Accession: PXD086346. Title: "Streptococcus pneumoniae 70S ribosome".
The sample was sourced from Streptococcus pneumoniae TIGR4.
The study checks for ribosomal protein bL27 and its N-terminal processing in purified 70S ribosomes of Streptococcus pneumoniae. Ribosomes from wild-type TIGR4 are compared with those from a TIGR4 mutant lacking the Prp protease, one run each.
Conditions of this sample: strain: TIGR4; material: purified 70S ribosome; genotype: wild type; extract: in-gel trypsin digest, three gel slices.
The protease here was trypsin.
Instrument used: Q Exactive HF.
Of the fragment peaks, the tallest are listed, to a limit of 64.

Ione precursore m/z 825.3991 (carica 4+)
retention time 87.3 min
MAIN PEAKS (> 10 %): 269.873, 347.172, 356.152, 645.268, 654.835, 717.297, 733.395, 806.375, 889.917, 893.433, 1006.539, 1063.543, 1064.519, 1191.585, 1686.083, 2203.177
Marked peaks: 893.433 (y_8); 1063.543 (y_10); 1191.585 (y_11); 347.172 (b_3)
Top candidate: QAFYTQSPEEVLQAVDATEQGLSSSEAEKR
Estimated confidence: 60%
Alternative assignments: other (prob. 40%)
Observed mass: 3297.567 Da